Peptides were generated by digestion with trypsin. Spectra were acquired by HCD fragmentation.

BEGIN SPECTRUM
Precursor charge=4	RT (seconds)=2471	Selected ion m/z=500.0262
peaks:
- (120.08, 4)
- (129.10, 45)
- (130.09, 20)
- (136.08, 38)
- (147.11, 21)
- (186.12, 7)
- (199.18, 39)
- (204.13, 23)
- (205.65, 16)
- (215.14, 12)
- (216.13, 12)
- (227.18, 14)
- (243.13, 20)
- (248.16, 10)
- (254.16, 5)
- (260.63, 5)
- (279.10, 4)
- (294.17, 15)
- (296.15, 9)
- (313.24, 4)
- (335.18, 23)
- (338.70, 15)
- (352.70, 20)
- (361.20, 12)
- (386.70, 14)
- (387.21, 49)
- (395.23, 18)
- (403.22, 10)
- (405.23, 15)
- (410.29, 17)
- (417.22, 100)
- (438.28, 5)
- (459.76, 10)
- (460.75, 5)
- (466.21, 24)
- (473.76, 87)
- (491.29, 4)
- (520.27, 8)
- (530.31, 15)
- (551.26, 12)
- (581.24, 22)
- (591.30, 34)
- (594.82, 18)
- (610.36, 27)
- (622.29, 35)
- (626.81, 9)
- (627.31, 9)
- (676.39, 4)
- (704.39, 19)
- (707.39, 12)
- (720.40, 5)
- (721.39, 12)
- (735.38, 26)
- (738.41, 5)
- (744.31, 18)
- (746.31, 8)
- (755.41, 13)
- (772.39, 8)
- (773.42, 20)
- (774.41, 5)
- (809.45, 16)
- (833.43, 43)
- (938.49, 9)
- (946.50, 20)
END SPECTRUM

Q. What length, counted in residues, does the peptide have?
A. Residue count: 17.

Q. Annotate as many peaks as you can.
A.
- 147.11: y1 +K
- 248.16: y2 +T
- 395.23: y3 +F
- 610.36: y5 +SK
- 809.45: y7 +AQ
- 405.23: y7(2+)
- 938.49: y8 +E
- 294.17: b2 +HR
- 520.27: b4 +PE
- 260.63: b4(2+)
- 591.30: b5 +A
- 296.15: b5(2+)
- 704.39: b6 +L
- 352.70: b6(2+)
- 833.43: b7 +E
- 417.22: b7(2+)
- 946.50: b8 +L
- 473.76: b8(2+)
- 530.31: b9(2+) +L
- 594.82: b10(2+) +E
- 129.10: y1-18
- 130.09: y1-17
- 720.40: y6-18
- 721.39: y6-17
- 361.20: y6-17(2+)
- 460.75: y8-18(2+)
- 676.39: a6
- 199.18: internal LL-28
- 215.14: internal LE-28
- 216.13: internal SK
- 227.18: internal LL
- 243.13: internal LE
- 254.16: internal RP
- 120.08: imm. F

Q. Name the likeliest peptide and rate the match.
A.
#1 HRPEALELLEAQSKFTK	99%

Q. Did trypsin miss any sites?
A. Missed sites: 1, after K14.